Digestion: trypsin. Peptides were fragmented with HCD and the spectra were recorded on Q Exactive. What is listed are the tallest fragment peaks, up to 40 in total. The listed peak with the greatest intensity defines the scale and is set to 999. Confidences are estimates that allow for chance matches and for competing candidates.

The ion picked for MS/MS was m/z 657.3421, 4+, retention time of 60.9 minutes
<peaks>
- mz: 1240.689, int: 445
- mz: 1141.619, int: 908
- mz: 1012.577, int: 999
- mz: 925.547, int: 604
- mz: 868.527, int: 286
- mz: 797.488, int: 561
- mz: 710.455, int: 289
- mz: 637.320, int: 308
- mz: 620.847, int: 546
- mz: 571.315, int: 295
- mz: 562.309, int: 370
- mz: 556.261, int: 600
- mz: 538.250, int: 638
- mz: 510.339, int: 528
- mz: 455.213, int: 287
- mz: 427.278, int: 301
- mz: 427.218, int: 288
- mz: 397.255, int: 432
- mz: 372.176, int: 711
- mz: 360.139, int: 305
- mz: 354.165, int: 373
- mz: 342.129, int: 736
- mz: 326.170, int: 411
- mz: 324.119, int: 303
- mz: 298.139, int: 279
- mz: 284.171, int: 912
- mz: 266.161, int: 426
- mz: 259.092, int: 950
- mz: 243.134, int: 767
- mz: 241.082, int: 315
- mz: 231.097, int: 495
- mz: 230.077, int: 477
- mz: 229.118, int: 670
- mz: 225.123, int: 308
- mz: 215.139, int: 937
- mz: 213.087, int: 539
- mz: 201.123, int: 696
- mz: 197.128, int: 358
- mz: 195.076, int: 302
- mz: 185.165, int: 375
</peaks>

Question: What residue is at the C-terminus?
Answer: K, lysine.

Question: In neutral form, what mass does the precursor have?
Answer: First m/z − 1.00728, then × 4: 2625.339 Da.

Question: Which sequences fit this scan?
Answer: ETELTVDNIEEIVESGASTVLLHK
Assignment confidence: confident, 99%

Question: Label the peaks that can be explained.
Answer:
m/z 197.128: int. LT-H2O
m/z 201.123: int. TV
m/z 213.087: b2-H2O
m/z 215.139: int. LT
m/z 225.123: int. EL-H2O
m/z 229.118: int. VE
m/z 230.077: int. DN
m/z 231.097: b2
m/z 241.082: int. EE-H2O
m/z 243.134: int. EL
m/z 259.092: int. EE
m/z 266.161: y2-H2O
m/z 284.171: y2
m/z 342.129: b3-H2O
m/z 354.165: int. IEE-H2O
m/z 360.139: b3
m/z 372.176: int. IEE
m/z 397.255: y3
m/z 455.213: b4-H2O
m/z 510.339: y4
m/z 556.261: b5-H2O
m/z 562.309: y11-H2O 2+
m/z 571.315: y11 2+
m/z 620.847: y12 2+
m/z 710.455: y6
m/z 797.488: y7
m/z 868.527: y8
m/z 925.547: y9
m/z 1012.577: y10
m/z 1141.619: y11
m/z 1240.689: y12

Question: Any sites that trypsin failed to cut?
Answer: No.

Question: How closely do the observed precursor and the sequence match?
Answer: Error in ppm: +0.3 (calculated m/z 657.3419).

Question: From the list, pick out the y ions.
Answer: y2, y3, y4, y6, y7, y8, y9, y10, y11 and y12.

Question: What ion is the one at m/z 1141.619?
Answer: Peak at m/z 1141.619, assigned y11: the last 11 residues (ESGASTVLLHK), charge 1+.